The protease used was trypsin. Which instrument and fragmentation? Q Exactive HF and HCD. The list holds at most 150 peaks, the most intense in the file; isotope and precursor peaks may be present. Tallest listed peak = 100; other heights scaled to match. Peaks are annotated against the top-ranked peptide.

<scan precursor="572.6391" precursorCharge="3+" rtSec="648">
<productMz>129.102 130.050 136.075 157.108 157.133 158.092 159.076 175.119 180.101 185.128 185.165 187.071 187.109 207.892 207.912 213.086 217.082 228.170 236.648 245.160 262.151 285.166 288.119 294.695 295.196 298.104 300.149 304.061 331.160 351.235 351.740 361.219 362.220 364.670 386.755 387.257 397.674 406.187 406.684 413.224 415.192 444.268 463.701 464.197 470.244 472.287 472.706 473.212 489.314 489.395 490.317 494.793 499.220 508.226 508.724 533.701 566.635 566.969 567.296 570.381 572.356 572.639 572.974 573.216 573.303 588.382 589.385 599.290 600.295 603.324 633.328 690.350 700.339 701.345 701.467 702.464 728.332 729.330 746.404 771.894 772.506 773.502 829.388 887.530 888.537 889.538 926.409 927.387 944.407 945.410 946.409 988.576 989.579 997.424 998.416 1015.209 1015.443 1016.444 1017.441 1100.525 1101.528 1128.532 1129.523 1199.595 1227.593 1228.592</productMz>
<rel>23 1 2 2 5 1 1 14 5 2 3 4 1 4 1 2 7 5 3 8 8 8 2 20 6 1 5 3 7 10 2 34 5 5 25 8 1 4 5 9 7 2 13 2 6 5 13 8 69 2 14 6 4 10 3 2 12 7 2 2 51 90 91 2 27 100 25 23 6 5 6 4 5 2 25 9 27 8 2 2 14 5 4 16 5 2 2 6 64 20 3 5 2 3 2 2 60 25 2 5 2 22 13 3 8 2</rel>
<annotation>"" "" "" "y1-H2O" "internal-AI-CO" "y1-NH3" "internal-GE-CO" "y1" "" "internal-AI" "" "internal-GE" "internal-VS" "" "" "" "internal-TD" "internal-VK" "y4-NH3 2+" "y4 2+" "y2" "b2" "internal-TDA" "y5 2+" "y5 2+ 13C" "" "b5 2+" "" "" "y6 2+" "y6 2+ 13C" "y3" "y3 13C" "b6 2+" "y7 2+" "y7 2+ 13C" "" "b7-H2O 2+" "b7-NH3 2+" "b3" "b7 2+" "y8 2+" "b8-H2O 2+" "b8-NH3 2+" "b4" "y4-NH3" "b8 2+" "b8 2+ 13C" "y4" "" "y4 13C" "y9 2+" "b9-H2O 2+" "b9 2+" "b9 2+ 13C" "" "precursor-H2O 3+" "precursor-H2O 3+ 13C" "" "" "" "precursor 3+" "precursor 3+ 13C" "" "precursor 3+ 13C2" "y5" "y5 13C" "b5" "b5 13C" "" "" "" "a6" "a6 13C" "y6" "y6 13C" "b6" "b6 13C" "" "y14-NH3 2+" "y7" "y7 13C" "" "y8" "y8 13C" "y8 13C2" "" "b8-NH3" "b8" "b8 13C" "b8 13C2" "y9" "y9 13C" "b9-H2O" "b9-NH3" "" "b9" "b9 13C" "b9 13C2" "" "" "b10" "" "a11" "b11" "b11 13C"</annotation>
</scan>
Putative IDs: {"RQQGEETDAIVKVSR": "secure"}
Molecular formula: C70H122N24O26
Monoisotopic mass: 1714.8962 Da
Error: -0.4 ppm
Matched intensity: 87%
Bond coverage: 13 of 14
Stretches of unproven order: R1-Q2